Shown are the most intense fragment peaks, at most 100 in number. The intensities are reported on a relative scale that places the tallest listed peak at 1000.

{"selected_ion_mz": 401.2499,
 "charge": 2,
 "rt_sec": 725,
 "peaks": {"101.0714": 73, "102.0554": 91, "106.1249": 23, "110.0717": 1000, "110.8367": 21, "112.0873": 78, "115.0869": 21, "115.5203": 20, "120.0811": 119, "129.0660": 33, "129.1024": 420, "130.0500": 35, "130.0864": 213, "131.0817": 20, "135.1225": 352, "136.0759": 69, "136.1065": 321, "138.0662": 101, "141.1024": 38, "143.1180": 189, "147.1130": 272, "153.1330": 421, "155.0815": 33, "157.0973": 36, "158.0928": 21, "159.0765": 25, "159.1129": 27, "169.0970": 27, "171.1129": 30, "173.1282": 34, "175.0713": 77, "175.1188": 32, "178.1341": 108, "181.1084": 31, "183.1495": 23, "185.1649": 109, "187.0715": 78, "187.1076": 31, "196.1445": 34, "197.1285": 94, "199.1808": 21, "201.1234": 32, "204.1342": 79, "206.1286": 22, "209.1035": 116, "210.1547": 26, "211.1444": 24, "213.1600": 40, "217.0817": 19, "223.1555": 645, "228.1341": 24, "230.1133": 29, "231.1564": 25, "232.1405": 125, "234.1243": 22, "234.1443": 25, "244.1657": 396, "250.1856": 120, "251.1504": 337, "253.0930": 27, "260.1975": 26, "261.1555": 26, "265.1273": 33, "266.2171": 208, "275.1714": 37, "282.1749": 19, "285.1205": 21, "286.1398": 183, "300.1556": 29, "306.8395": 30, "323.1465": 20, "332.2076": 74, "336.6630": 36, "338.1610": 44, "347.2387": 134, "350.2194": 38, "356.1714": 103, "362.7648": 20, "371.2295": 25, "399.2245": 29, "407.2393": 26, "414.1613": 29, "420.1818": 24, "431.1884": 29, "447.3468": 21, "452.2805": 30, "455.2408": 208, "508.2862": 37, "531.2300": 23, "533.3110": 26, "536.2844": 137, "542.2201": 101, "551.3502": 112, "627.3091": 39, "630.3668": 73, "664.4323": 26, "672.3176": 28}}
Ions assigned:
  110.0717 imm. H
  223.1555 a2
  153.1330 y1
  135.1225 y1-H2O
  251.1504 b2
  136.1065 y1-NH3
  266.2171 y2
  286.1398 VGE internal
  536.2844 b5
  551.3502 y5
  102.0554 imm. E
  332.2076 b3-H2O
  350.2194 b3
  508.2862 a5
  452.2805 y4
  399.2245 IVGE internal
  300.1556 GEI internal
  664.4323 y6
  407.2393 b4
Candidate: HIVGEIK(+6) [firm]
Calculated mass: 800.4852 Da
Explained intensity: 45%
Bonds covered: 6 of 6
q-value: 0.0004
Protein: Protein mono-ADP-ribosyltransferase PARP4 (Parp4, E9PYK3)
Protein positions: 671-677
Species: Mus musculus
Order taken from the database: none

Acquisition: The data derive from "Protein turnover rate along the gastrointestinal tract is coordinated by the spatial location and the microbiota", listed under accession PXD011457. Origin (species): Mus musculus. Recorded for this sample: treatment: germ-free. Cleavage enzyme: trypsin. Fragmentation was carried out by HCD.